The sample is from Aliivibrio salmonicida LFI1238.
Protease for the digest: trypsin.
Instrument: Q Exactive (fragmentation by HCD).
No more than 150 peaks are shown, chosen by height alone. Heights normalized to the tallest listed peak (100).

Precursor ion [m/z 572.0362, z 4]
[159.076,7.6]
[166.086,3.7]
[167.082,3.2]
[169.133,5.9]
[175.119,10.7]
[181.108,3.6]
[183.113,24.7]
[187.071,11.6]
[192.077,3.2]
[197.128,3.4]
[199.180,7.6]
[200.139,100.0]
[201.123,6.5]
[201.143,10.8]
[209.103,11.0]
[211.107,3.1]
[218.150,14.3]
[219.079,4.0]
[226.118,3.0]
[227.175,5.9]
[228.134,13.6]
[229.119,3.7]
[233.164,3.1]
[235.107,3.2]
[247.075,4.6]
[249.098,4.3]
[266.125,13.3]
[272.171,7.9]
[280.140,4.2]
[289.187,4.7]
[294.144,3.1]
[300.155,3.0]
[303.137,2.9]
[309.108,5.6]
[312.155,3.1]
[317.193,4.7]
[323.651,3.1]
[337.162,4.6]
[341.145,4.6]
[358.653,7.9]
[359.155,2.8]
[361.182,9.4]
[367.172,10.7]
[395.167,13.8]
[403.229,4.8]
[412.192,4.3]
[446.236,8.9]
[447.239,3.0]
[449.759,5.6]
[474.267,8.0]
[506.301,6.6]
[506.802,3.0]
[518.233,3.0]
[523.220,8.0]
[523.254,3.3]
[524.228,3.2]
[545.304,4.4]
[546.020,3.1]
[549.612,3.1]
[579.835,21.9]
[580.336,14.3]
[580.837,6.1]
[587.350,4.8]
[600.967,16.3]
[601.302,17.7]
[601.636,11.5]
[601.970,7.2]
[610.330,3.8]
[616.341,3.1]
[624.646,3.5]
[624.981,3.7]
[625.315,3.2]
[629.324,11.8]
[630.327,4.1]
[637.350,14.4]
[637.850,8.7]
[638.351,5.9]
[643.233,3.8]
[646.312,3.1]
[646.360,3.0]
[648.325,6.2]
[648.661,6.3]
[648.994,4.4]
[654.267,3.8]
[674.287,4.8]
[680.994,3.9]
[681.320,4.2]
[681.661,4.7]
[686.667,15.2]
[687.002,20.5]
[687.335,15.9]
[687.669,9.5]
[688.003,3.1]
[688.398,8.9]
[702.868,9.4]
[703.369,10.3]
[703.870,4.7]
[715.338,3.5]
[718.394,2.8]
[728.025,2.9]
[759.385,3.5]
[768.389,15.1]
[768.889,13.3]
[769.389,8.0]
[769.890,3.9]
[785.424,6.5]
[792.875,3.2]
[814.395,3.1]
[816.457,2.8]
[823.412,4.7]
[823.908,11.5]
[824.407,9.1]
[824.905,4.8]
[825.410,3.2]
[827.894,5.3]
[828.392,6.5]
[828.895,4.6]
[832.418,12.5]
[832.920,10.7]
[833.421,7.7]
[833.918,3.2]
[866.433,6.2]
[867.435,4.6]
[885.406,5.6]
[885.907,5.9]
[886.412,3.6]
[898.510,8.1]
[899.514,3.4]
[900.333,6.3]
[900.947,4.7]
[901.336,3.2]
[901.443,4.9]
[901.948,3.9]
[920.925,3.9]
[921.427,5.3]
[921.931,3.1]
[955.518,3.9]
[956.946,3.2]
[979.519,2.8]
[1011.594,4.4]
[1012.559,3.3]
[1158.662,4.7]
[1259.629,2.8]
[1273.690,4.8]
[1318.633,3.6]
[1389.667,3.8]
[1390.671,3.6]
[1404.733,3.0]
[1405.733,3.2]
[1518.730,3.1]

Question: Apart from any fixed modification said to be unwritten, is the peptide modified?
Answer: No modification to report.

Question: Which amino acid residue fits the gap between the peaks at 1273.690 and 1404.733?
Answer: The step is 131.043; methionine (M) has residue mass 131.040 and matches it.

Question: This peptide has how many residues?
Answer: A total of 20 residues.

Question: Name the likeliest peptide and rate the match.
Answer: NIDAAHQMMDFLLRPENAAK
Confidence in the match: 99%

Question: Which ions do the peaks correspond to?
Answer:
- int(DA-CO), 159.076
- int(AH-CO), 181.108
- int(DA), 187.071
- int(LL-CO), 199.180
- a2, 200.139
- y2-NH3, 201.123
- a2 M+1, 201.143
- int(AH), 209.103
- b2-NH3, 211.107
- y2, 218.150
- int(MD-CO), 219.079
- int(LL), 227.175
- b2, 228.134
- int(ID), 229.119
- int(MD), 247.075
- int(HQ), 266.125
- int(AAH), 280.140
- y3, 289.187
- int(IDA), 300.155
- b6-NH3++, 303.137
- int(AHQ), 337.162
- int(PEN), 341.145
- int(DAAH), 395.167
- y4, 403.229
- y8++, 449.759
- y9++, 506.301
- y9++ M+1, 506.802
- y10++, 579.835
- y10++ M+1, 580.336
- y10++ M+2, 580.837
- y15+++, 600.967
- y15+++ M+1, 601.302
- y15+++ M+2, 601.636
- y15+++ M+3, 601.970
- y16+++, 624.646
- y16+++ M+1, 624.981
- y16+++ M+2, 625.315
- y6, 629.324
- y6 M+1, 630.327
- y11++, 637.350
- y11++ M+1, 637.850
- y11++ M+2, 638.351
- y17+++, 648.325
- y17+++ M+1, 648.661
- y17+++ M+2, 648.994
- y18+++, 686.667
- y18+++ M+1, 687.002
- y18+++ M+2, 687.335
- y18+++ M+3, 687.669
- y12++, 702.868
- y12++ M+1, 703.369
- y12++ M+2, 703.870
- y13-H2O++, 759.385
- y13++, 768.389
- y13++ M+1, 768.889
- y13++ M+2, 769.389
- y13++ M+3, 769.890
- y7, 785.424
- y14-H2O++, 823.412
- y14-NH3++, 823.908
- y14-NH3++ M+1, 824.407
- y14-NH3++ M+2, 824.905
- y14-NH3++ M+3, 825.410
- y14++, 832.418
- y14++ M+1, 832.920
- y14++ M+2, 833.421
- y14++ M+3, 833.918
- y8, 898.510
- y8 M+1, 899.514
- y15++, 900.947
- y15++ M+1, 901.443
- y15++ M+2, 901.948
- y9, 1011.594
- y10, 1158.662
- y11, 1273.690
- y12, 1404.733
- y12 M+1, 1405.733
- y13-NH3, 1518.730

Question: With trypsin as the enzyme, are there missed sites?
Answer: Zero missed sites.